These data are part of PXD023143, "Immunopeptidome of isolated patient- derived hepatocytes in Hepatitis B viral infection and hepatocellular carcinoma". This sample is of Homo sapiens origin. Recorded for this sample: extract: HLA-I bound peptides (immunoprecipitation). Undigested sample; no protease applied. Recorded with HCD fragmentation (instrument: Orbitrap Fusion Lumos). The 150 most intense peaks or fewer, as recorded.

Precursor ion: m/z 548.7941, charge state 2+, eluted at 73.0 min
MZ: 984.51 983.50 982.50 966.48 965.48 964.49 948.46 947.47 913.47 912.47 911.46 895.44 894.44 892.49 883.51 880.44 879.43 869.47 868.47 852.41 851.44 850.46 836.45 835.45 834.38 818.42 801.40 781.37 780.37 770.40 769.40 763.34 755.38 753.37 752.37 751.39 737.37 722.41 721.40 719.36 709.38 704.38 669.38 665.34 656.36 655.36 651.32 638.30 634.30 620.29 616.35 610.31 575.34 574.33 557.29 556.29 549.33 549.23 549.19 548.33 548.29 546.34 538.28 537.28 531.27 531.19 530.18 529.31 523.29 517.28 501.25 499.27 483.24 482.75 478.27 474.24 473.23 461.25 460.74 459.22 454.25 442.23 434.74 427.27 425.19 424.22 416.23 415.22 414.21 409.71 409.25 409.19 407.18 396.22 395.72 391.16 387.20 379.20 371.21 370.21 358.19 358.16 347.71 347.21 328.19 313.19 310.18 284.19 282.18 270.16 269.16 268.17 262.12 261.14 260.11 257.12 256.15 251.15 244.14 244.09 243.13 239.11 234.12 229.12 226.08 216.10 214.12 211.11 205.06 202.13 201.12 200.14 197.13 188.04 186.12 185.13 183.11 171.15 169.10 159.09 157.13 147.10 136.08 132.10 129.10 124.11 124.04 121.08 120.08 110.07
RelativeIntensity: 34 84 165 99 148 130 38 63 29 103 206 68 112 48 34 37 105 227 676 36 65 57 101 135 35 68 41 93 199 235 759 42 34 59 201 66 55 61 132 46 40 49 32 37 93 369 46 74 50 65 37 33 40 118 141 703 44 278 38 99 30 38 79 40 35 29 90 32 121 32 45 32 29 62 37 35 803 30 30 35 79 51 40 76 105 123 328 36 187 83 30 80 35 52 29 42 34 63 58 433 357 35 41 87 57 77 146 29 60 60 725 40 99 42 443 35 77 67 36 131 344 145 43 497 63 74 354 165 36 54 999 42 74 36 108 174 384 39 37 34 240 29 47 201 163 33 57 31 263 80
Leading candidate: EVVNVWTHL, very strong, 99%
Modified residues: none
Calculated mass: 1095.5713 Da
Precursor mass error: +2.1 ppm
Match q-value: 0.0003
Source protein: Membrane progestin receptor beta (PAQR8, Q8TEZ7)
Observed mass: 1095.574 Da
Identified fragments: 132.10 y1, 269.16 y2, 370.21 y3, 556.29 y4, 655.36 y5, 769.40 y6, 868.47 y7, 434.74 y7(2+), 229.12 b2, 328.19 b3, 442.23 b4, 965.48 b8, 483.24 b8(2+), 251.15 y2-H2O, 538.28 y4-H2O, 751.39 y6-H2O, 752.37 y6-NH3, 850.46 y7-H2O, 851.44 y7-NH3, 211.11 b2-H2O, 310.18 b3-H2O, 424.22 b4-H2O, 523.29 b5-H2O, 947.47 b8-H2O, 948.46 b8-NH3, 474.24 b8-H2O(2+), 201.12 a2, 186.12 internal VN-CO, 214.12 internal VN, 239.11 internal TH, 313.19 internal VVN, 387.20 internal VWT, 407.18 internal WTH-H2O, 425.19 internal WTH, 499.27 internal VNVW, 501.25 internal NVWT, 110.07 immonium H, 159.09 immonium W, 202.13 a2 13C, 270.16 y2 13C, 371.21 y3 13C, 557.29 y4 13C, 656.36 y5 13C, 753.37 y6-NH3 13C, 770.40 y6 13C, 869.47 y7 13C, 966.48 b8 13C